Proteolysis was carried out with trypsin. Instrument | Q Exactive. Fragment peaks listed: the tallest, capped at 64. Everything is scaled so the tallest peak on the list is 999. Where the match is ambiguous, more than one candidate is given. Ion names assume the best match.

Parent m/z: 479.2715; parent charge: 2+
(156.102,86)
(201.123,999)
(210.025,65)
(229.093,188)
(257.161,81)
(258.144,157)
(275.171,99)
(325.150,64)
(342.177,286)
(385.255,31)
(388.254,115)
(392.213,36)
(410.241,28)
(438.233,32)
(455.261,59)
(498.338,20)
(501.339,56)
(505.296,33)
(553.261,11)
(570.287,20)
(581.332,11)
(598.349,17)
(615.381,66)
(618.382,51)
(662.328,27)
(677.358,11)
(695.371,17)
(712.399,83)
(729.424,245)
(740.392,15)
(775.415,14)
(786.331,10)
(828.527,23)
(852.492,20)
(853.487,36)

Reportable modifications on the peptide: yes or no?
Negative.

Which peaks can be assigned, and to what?
a2 (201.123), int. INN (342.177), y6 (729.424), int. NN (229.093), y2-17 (258.144), y3 (388.254), y2 (275.171), y6-17 (712.399), y2-18 (257.161), y5 (615.381), b3-18 (325.150), int. INNL (455.261), y4 (501.339), b5 (570.287), y5-17 (598.349), b5-17 (553.261)

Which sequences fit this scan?
DINNLLQK
Confidence: confident
Other candidates: n/a

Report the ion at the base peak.
m/z 201.123 is a2: the first 2 residues (DI), charge 1+, minus CO.

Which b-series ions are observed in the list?
b5.

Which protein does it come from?
Complement C3 isoform X1 (LOC106564830, A0A1S3L7F1), residues 312 to 319.

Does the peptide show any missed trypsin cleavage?
None were missed.